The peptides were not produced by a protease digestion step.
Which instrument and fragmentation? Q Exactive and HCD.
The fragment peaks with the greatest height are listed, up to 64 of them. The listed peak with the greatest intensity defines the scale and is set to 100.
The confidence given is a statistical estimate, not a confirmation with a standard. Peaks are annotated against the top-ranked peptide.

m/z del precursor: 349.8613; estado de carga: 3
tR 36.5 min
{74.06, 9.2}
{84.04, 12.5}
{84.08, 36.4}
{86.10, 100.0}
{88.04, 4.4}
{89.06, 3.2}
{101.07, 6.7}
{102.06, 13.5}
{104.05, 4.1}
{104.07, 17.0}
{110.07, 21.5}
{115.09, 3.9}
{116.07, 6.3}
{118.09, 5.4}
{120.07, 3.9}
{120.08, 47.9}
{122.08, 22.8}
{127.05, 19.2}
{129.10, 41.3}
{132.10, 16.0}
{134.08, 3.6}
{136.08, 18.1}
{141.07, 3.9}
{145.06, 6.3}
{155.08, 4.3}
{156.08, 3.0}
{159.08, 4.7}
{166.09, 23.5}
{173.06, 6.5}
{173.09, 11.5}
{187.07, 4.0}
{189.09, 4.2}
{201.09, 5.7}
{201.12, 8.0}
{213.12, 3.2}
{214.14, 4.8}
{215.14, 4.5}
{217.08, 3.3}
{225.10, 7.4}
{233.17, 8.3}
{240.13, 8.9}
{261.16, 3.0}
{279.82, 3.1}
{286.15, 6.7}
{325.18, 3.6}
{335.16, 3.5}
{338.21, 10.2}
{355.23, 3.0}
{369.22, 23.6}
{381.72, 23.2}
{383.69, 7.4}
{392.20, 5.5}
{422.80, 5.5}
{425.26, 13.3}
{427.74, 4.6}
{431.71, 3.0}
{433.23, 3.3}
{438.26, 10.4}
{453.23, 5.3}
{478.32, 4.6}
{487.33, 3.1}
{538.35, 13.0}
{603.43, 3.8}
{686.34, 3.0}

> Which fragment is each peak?
86.10: imm L/I, 88.04: imm D, 110.07: imm H, 132.10: y1, 145.06: a2, 173.06: b2, 338.21: y5^2, 381.72: y6^2, 425.26: y3, 438.26: y7^2, 538.35: y4

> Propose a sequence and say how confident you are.
GDLSHIHRL
Match confidence: high, 99%
Runners-up: none found

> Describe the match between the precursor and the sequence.
Using the theoretical m/z of 349.8613, one obtains an error of -0.1 ppm.

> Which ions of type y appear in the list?
y1, y3, y4, y5, y6 and y7.

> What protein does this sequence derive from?
Protection of telomeres protein 1 (POT1, Q9NUX5), residues 205 to 213.

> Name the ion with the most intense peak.
That's imm L/I at m/z 86.10, in other words the immonium ion of leucine or isoleucine.